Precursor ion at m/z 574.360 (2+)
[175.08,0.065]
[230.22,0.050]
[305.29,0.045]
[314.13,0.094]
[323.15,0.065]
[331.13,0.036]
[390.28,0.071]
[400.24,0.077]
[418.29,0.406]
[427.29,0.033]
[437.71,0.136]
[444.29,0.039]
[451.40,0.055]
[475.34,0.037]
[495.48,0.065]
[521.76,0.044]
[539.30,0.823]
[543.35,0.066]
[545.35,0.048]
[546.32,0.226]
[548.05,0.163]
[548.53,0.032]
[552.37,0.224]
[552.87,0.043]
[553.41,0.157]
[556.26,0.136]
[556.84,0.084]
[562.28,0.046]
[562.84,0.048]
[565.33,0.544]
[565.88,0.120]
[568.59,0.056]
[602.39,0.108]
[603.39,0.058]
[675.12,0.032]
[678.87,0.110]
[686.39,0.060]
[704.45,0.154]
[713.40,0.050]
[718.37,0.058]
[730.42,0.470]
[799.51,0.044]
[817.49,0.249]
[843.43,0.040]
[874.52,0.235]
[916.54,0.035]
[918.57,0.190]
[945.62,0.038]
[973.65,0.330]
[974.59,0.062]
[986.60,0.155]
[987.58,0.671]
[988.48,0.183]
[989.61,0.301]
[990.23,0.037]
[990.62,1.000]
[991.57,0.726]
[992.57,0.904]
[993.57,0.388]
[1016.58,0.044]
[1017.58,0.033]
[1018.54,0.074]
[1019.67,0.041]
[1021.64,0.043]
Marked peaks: y1 (175.08), y3-NH3 (314.13), y3 (331.13), a1 (390.28), b1 (418.29), y4-NH3 (427.29), y4 (444.29), y5 (545.35), b2 (546.32), prec-H2O 2+ (565.33), y6 (602.39), b3 (603.39), b4-H2O (686.39), b4 (704.45), y7-NH3 (713.40), y7 (730.42), b5-H2O (799.51), b5 (817.49), b6 (874.52), a7 (945.62), b7 (973.65), b7 isotope (974.59)
Rank 1: (tmtpro)-IQGTIGVR (almost certain, 99%)
Mods: a TMTpro tag on the N-terminus
Calculated monoisotopic mass: 1146.7045 Da
Bond coverage: 7 of 7
Species: Streptomyces formicae
Measured neutral mass: 1146.705 Da
Order taken from the database: none

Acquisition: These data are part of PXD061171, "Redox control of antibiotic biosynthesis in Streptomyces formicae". Taxon: Streptomyces formicae. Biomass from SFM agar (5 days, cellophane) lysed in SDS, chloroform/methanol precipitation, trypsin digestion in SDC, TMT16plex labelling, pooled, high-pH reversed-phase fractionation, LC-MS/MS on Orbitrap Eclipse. Conditions of this sample: material: whole-cell biomass; medium: SFM agar; time: 5 days growth. Peptides were generated by digestion with trypsin. The measurements used Orbitrap Eclipse as the mass spectrometer and CID for fragmentation. Fragment masses are of low resolution, good to about 0.5 m/z.